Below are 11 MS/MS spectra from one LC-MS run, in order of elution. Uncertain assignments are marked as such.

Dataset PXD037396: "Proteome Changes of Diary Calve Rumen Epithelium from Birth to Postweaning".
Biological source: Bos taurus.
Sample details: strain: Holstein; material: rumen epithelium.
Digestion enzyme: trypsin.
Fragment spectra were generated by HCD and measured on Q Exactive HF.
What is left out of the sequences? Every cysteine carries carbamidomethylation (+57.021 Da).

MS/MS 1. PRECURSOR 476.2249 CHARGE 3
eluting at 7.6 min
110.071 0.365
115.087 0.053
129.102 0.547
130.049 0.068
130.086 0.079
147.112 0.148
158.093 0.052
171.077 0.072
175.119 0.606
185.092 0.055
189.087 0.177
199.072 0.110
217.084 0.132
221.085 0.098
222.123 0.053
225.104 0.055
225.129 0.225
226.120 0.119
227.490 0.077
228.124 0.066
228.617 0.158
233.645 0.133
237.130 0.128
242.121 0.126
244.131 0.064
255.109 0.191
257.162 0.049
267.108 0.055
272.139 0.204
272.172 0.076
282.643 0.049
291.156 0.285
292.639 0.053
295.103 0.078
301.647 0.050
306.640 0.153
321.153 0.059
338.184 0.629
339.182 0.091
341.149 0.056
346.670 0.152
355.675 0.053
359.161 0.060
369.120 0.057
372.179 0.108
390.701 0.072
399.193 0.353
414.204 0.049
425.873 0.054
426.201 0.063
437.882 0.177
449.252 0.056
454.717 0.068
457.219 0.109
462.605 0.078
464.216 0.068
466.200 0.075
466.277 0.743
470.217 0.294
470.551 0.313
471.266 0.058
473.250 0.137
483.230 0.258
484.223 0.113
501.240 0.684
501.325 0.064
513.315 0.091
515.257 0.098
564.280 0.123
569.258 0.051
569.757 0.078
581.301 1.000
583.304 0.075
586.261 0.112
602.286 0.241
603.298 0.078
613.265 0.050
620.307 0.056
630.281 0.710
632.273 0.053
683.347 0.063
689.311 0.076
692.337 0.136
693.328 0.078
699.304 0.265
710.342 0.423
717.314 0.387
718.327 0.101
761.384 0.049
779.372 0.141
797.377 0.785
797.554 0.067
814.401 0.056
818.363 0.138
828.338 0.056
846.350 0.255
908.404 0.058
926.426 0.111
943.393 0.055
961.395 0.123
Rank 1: N(deam)RQTESEDKYR
ID confidence: very strong
Error: +3.1 ppm; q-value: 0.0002; Order not shown by the fragments: Q3-T4
Peak annotations:
y4: 581.30
y6: 797.38
y3: 466.28
b5: 630.28
b4: 501.24
y2: 338.18
y1: 175.12
y5: 710.34
b6: 717.31
y6²⁺: 399.19
parent-NH3³⁺: 470.55
parent-H2O³⁺: 470.22
y4²⁺: 291.16
b6-H2O: 699.30
b4-H2O: 483.23
b7: 846.35
a5: 602.29
y3-NH3²⁺: 225.13
b2: 272.14
b2-NH3: 255.11
y10³⁺: 437.88
b5-H2O²⁺: 306.64
y5-H2O²⁺: 346.67
y6-H2O: 779.37
a7: 818.36
y5-H2O: 692.34
y3²⁺: 233.65
b4-H2O²⁺: 242.12
y4-NH3: 564.28
b8: 961.40
b4-NH3: 484.22
y7: 926.43
internal RQTE: 515.26
y9-NH3²⁺: 569.76
y5-NH3: 693.33
y7-H2O²⁺: 454.72
internal DK: 244.13
b6²⁺: 359.16
y2-NH3: 321.15
y7-H2O: 908.40
b7-H2O: 828.34
y3-NH3: 449.25
y5²⁺: 355.68
y1-NH3: 158.09
y9-H2O²⁺: 569.26
b5-NH3: 613.27
y4-NH3²⁺: 282.64

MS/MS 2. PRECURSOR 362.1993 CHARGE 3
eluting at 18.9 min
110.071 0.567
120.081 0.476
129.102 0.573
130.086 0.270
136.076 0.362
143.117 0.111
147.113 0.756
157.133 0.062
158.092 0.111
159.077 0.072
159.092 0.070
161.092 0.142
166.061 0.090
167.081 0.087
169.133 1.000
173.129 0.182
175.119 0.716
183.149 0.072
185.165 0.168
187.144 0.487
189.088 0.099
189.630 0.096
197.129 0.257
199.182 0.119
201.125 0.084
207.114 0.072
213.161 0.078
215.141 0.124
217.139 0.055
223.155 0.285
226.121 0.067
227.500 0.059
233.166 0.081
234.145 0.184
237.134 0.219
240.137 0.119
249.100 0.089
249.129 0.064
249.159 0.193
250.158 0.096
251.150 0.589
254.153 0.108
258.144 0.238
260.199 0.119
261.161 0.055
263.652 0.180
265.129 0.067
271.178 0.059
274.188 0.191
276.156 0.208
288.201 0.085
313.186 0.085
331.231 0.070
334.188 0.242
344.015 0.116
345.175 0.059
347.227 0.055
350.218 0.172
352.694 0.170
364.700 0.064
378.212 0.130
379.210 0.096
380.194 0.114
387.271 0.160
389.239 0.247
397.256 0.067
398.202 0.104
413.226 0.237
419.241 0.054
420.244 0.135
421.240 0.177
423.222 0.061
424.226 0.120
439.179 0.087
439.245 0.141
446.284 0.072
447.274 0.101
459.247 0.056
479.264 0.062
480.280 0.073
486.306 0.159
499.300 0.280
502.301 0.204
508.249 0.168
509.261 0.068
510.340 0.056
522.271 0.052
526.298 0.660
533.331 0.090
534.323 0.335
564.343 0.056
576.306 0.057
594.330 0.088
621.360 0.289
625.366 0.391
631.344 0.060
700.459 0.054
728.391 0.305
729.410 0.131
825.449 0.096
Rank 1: MKPPEDIVR
ID confidence: strong
Error: +1.3 ppm; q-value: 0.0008; Taxon: Bos taurus; Order not shown by the fragments: M1-K2
Peak annotations:
y1: 175.12
y6: 728.39
y7²⁺: 413.23
y4: 502.30
y2: 274.19
y3: 387.27
y1-NH3: 158.09
y7: 825.45
y6²⁺: 364.70
y5: 631.34

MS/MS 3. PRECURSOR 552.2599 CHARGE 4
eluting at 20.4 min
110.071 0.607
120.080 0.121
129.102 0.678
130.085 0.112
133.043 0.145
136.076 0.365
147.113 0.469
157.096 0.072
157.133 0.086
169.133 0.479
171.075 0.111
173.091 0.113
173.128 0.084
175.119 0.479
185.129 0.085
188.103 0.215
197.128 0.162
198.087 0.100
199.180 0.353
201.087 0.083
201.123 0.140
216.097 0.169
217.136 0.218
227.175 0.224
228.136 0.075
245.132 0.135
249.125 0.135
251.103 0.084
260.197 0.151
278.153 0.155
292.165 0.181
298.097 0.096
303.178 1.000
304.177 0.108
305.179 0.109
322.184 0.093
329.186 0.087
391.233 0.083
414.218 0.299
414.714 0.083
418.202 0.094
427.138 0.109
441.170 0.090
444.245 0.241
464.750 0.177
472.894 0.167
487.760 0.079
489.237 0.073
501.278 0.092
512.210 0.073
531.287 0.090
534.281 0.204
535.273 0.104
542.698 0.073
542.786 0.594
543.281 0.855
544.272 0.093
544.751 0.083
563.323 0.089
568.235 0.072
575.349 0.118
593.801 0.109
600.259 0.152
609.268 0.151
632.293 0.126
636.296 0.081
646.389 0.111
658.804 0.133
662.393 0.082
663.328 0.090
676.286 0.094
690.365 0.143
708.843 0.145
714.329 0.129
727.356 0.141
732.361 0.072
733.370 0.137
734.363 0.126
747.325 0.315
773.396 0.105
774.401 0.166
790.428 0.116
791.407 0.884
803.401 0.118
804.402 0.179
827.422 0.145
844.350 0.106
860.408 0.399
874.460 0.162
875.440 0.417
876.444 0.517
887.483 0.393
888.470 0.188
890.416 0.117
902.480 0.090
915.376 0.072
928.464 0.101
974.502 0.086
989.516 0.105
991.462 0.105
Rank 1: YKPVCNQVECHPYLN(deam)QR
ID confidence: very strong
Error: +0.4 ppm; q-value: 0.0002; Order not shown by the fragments: Y1-K2, P3-Q7, P12-Y13
Peak annotations:
y2: 303.18
y6: 791.41
Imm-H: 110.07
y1: 175.12
Imm-Y: 136.08
b2: 292.17
y9-H2O²⁺: 600.26
y9²⁺: 609.27
Imm-C(cam): 133.04
y10²⁺: 658.80
y11-NH3²⁺: 714.33
b7: 890.42
internal ECH: 427.14
y7: 928.46
y3: 418.20
y4: 531.29
y8²⁺: 544.75

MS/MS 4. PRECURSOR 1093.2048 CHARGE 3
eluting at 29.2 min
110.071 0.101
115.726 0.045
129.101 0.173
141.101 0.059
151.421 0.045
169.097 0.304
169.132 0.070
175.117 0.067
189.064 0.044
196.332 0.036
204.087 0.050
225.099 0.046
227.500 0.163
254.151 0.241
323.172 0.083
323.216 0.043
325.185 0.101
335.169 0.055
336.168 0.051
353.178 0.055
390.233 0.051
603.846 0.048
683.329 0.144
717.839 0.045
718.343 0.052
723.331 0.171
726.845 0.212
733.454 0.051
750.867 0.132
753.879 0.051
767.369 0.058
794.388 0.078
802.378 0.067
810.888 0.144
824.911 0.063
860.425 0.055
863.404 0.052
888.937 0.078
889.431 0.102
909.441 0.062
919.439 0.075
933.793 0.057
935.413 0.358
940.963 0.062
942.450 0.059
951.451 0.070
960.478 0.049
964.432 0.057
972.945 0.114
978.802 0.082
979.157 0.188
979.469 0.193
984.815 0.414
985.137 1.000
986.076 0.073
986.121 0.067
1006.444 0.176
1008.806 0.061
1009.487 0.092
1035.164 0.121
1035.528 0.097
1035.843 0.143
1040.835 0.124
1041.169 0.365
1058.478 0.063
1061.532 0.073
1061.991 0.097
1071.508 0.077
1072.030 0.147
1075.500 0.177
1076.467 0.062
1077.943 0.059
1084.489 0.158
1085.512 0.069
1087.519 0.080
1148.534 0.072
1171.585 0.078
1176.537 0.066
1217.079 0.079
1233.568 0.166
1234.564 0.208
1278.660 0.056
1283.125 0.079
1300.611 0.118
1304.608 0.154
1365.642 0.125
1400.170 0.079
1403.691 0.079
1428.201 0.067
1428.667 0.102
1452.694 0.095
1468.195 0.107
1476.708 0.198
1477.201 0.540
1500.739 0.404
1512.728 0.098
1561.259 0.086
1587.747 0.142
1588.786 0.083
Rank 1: GVPAPGPTPAHSSPELGHSPVAGGLAPDMSDKDK with an M+1 precursor
ID confidence: strong
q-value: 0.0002; Taxon: Bos taurus; Order not shown by the fragments: G1-V2, G6-T8, P9-H18, G24-L25, P27-D28, M29-D31, K32-K34
Peak annotations:
y30²⁺ iso1: 1477.20
y15: 1500.74
y32³⁺ iso1: 1041.17
y8: 935.41
b3: 254.15
y12 iso1: 1234.56
y30²⁺: 1476.71
y9: 1006.44
a2: 129.10
y6: 723.33
y12: 1233.57
y13: 1304.61
y16: 1587.75
y15²⁺: 750.87
y32³⁺: 1040.84
y26²⁺: 1300.61
y30-NH3²⁺: 1468.20
b19²⁺ iso1: 889.43
Imm-H: 110.07
b4: 325.19
internal PAPG: 323.17
y14: 1403.69
b26²⁺: 1171.59
b19²⁺: 888.94
y16²⁺: 794.39
y29²⁺: 1428.20
y11: 1176.54
internal PGPT: 353.18
y3: 390.23

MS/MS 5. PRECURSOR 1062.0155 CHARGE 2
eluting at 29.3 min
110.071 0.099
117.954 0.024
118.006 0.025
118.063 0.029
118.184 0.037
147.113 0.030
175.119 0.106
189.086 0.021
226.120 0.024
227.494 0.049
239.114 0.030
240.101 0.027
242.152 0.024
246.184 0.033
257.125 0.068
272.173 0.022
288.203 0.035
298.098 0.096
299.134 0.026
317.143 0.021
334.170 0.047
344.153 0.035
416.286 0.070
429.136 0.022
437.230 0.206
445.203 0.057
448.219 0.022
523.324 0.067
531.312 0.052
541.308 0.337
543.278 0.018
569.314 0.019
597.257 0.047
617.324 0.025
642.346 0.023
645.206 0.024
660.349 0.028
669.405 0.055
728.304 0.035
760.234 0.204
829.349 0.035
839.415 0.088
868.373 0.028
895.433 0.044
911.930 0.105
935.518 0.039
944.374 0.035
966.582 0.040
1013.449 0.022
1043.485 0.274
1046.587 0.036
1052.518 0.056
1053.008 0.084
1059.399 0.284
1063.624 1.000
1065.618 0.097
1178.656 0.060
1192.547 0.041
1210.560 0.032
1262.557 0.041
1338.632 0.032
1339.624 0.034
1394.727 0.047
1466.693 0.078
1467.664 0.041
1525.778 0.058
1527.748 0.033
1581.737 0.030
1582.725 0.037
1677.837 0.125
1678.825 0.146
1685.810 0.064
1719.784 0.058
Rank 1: WLHCMTDDPPTVKPPTAR with an M+1 precursor
ID confidence: very strong
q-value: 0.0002; Order not shown by the fragments: W1-L2, P10-V12, P14-A17
Peak annotations:
y10: 1063.62
y5: 541.31
b8: 1059.40
b3: 437.23
y1: 175.12
y16²⁺: 911.93
Imm-H: 110.07
internal HC: 298.10
parent-NH3²⁺: 1053.01
internal PPTVK: 523.32
y15: 1685.81
y11: 1178.66
y14: 1525.78
parent-H2O²⁺: 1052.52
y6: 669.41
b4: 597.26
y13: 1394.73
y9: 966.58
y10-NH3: 1046.59
b6: 829.35
b7: 944.37
b5: 728.30
b13: 1581.74
a2: 272.17
internal HCM: 429.14

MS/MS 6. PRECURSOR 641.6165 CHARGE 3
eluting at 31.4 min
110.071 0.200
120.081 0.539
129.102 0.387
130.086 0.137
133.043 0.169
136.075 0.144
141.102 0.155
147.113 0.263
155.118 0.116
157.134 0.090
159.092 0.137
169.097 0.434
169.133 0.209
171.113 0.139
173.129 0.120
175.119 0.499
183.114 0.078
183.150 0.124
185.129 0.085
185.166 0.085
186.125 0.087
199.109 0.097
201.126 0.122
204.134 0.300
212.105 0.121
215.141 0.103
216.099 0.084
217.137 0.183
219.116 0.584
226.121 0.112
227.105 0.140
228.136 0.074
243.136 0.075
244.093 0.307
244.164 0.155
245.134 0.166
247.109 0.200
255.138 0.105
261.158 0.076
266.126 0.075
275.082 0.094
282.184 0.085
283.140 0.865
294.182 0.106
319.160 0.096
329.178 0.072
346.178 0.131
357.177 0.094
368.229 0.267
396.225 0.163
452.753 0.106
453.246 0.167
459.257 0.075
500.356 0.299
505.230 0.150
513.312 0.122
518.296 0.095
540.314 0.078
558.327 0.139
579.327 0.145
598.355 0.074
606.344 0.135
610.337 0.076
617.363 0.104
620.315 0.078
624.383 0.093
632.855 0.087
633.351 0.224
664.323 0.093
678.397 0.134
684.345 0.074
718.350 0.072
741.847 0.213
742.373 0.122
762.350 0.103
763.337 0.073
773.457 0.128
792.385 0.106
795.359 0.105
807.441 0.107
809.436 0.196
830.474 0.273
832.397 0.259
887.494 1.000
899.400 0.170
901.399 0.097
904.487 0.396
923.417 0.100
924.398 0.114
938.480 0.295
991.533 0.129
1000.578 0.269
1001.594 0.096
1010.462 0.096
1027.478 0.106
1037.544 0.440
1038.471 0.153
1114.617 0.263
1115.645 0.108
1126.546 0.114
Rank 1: DQDEGPECSPEVQYIR with an M+1 precursor
ID confidence: strong
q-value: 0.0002; Taxon: Bos taurus; Order not shown by the fragments: D1-Q2, D3-C8, Q13-I15
Peak annotations:
y1: 175.12
y7: 904.49
b2: 244.09
Imm-C(cam): 133.04
y4: 579.33
Imm-Y: 136.08
y5: 678.40
y8: 991.53
y6: 807.44
y7²⁺: 452.75
a2: 216.10

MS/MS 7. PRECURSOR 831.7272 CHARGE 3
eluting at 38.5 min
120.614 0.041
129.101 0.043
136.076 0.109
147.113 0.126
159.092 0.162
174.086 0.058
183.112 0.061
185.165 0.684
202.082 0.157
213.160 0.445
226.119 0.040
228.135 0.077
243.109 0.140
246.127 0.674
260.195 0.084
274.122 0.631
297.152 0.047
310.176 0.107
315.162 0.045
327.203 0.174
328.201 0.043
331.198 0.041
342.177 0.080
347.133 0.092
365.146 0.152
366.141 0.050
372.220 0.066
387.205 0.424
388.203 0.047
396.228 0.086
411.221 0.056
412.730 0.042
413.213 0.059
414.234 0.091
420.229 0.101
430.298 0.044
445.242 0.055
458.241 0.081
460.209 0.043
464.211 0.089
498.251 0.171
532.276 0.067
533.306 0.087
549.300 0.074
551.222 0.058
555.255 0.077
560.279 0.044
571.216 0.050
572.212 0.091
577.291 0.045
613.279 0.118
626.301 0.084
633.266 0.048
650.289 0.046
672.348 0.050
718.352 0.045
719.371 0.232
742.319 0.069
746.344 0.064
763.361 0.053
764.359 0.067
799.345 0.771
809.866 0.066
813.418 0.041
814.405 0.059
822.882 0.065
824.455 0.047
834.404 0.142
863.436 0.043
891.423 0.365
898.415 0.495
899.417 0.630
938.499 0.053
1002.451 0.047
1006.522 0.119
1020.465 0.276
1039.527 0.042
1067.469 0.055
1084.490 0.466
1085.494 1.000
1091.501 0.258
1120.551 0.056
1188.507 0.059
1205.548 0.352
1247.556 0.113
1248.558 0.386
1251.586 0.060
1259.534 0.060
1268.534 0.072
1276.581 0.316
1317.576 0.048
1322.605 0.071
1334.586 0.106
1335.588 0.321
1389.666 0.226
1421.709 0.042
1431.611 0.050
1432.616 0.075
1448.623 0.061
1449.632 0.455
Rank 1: none found

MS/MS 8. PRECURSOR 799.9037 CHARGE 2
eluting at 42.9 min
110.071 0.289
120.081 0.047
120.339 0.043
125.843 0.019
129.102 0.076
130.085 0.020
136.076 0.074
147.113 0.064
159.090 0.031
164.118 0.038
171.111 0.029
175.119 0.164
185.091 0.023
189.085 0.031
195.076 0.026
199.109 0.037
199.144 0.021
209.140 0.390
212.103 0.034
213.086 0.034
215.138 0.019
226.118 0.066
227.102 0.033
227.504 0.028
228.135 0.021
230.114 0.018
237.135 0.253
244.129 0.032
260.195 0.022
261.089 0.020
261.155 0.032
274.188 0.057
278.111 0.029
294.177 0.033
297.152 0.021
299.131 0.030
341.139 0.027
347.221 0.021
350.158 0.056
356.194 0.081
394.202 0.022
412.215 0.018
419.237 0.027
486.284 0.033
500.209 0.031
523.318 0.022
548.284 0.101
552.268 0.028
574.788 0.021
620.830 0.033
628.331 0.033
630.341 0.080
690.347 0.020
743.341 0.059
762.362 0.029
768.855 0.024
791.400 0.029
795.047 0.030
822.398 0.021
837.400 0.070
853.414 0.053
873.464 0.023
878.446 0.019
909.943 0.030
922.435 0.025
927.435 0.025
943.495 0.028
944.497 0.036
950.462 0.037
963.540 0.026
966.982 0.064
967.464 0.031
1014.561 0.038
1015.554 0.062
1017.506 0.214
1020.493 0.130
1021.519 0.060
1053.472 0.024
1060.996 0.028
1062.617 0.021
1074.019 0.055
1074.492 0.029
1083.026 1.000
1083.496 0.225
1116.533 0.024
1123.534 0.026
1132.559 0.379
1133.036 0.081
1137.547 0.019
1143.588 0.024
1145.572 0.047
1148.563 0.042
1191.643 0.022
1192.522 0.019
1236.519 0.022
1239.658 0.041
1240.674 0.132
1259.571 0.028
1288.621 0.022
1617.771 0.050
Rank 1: ETQPQAAQ(deam)LLEDVR
ID confidence: weak
Peak annotations:
y1: 175.12
y11: 1240.67
y9: 1015.55
y2: 274.19
b9-H2O: 950.46
y8: 944.50
b2-H2O: 213.09
y11²⁺: 620.83
parent-NH3²⁺: 791.40
b3-H2O: 341.14
y10: 1143.59
y7: 873.46

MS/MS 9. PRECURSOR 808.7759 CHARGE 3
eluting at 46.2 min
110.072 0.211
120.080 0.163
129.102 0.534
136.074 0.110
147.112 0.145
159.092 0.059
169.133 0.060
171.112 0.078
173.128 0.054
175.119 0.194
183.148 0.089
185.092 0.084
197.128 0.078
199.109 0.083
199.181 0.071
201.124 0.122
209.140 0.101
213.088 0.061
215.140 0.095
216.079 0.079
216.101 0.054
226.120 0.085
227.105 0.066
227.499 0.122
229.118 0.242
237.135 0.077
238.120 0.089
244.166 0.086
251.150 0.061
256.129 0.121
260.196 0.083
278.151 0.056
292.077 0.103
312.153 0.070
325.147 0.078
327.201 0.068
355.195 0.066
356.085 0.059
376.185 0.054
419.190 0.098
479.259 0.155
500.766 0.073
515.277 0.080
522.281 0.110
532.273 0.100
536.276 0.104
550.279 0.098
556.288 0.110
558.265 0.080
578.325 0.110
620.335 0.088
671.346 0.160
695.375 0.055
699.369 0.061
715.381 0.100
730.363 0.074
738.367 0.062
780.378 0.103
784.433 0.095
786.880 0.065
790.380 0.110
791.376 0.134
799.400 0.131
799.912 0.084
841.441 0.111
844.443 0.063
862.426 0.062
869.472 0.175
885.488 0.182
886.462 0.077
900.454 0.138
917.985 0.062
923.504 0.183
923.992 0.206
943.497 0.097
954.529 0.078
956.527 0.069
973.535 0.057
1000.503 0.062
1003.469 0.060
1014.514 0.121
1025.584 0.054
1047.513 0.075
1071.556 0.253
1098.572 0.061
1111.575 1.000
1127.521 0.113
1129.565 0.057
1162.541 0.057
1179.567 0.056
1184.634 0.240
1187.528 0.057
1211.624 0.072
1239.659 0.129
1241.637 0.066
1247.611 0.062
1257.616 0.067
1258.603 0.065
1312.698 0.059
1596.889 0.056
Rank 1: VELHVHLDGAIKPETILYYGR with an M+1 precursor
ID confidence: very strong
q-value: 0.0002; Taxon: Bos taurus; Order not shown by the fragments: V1-E2, L3-H4, L7-D8, Y18-G20
Peak annotations:
y9: 1111.58
b10: 1071.56
b2: 229.12
b11: 1184.63
Imm-H: 110.07
y1: 175.12
y16²⁺: 923.50
y7: 885.49
y5: 671.35
b4: 479.26
y10: 1239.66
a2: 201.12
y8: 1014.51
Imm-Y: 136.07
b5: 578.33
y9²⁺: 556.29
b10²⁺: 536.28
b6: 715.38
b8: 943.50
y6: 784.43
y10²⁺: 620.34
y4: 558.27
b9²⁺: 500.77
internal KPE: 355.20
b9: 1000.50

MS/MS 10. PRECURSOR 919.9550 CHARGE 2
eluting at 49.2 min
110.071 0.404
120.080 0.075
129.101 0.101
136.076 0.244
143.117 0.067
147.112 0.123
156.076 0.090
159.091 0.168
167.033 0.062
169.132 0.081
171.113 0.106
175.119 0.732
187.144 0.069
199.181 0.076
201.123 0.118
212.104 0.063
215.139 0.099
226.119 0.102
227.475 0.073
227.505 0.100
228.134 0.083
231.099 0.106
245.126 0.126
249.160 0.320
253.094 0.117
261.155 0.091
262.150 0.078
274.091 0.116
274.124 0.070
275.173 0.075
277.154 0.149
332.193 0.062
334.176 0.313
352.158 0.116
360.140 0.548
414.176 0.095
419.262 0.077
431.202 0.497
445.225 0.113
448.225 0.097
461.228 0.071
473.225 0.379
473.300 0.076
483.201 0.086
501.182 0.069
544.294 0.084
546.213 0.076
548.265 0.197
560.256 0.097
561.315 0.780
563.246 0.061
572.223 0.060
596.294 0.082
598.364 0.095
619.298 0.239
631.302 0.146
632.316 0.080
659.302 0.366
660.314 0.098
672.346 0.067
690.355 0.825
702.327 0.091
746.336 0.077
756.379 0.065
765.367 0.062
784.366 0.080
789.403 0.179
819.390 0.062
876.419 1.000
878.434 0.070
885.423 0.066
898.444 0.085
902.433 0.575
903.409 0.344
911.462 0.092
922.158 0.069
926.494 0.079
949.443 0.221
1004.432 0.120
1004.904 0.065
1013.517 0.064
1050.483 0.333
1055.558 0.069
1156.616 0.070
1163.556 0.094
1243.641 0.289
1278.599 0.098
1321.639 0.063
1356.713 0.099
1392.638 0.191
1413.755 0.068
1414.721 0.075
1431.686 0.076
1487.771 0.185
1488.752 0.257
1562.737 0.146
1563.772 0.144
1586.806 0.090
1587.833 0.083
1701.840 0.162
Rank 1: HN(deam)VMISTEWAAPNVLR
ID confidence: strong
Error: -10.4 ppm; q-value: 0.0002; Taxon: Bos taurus; Order not shown by the fragments: E8-A11, P12-L15
Peak annotations:
y1: 175.12
Imm-H: 110.07
y11: 1243.64
y13: 1487.77
Imm-W: 159.09
y15: 1701.84
b2: 253.09
b3: 352.16
y12: 1356.71
y5: 598.36
parent-NH3²⁺: 911.46
y14: 1586.81
b4: 483.20
b5: 596.29
b7: 784.37
y10: 1156.62
y9: 1055.56

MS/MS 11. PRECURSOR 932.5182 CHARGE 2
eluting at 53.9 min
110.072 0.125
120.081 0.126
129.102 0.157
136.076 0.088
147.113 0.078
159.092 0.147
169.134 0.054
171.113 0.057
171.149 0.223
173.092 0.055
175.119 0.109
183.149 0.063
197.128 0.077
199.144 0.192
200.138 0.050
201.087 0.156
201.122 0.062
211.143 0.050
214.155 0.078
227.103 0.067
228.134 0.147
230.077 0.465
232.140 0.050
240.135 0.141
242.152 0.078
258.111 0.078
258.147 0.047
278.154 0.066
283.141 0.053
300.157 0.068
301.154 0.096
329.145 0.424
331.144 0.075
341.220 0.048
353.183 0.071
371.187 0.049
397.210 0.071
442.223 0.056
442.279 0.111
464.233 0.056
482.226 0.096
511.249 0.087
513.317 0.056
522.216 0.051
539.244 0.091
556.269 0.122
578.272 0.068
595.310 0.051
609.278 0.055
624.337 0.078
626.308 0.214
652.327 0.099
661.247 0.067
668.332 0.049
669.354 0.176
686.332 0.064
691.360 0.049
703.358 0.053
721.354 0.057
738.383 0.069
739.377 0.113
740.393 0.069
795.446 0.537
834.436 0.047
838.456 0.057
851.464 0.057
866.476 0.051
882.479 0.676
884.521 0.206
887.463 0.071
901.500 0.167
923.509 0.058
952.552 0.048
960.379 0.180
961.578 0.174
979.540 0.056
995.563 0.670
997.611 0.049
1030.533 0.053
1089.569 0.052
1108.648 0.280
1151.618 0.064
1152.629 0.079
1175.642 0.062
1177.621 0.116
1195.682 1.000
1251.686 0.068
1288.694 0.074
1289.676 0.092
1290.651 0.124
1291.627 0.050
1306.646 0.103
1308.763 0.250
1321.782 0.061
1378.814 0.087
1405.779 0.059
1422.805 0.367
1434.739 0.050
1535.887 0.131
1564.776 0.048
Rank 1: NN(deam)VLNISILSPANAPIGR
ID confidence: moderate
Runners-up: N(deam)NVLNISILSPANAPIGR [very weak]
Same sequence; the site is what is uncertain.
Taxon: Bos taurus
Peak annotations, taking the likeliest candidate:
y12: 1195.68
y9: 882.48
y10: 995.56
y8: 795.45
b2: 230.08
b3: 329.15
y14: 1422.81
y11: 1108.65
y13: 1308.76
b6: 669.35
internal LN: 228.13
y15: 1535.89
b5: 556.27
y4: 442.28
y1: 175.12
b6-NH3: 652.33
a3: 301.15
b5-NH3: 539.24
b7-H2O: 738.38
internal PI-CO: 183.15
internal IS: 201.12
y14-NH3: 1405.78
parent-H2O²⁺: 923.51
b8-H2O: 851.46
internal IG: 171.11
y5: 513.32
internal PAN: 283.14
internal LN-CO: 200.14
internal PI: 211.14
y2: 232.14
internal LNI: 341.22